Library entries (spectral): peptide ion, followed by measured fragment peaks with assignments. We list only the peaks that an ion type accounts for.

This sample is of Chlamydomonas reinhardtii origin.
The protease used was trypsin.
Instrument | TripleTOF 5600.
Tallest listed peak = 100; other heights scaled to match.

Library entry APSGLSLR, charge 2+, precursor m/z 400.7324
- 632.375|100 (y6)
- 365.217|41 (y7^2)
- 545.342|35 (y5)
- 141.103|23 (a2)
- 391.726|12 (precursor-H2O^2)
- 256.129|6 (b3)
- 271.174|6 (y2-NH3)
- 295.145|6 (b4-H2O)
- 307.685|6 (y6-H2O^2)
- 313.153|6 (b4)
- 375.234|6 (y3)
Conf.: probable, 95%

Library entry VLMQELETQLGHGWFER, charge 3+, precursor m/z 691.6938
- 185.163|100 (a2)
- 213.160|45 (b2)
- 694.326|45 (y5)
- 888.414|36 (y7)
- 1001.503|36 (y8)
- 736.869|27 (y12^2)
- 737.368|27 (y12^2 isotope)
- 801.395|27 (y13^2)
- 831.395|27 (y6)
- 865.412|27 (y14^2)
- 344.195|18 (b3)
- 389.147|18 (int. MQE)
- 451.232|18 (y3)
- 615.804|18 (y10^2)
- 792.373|18 (y13-H2O^2)
- 856.903|18 (y14-NH3^2)
- 930.930|18 (y15^2)
Conf.: secure, 99%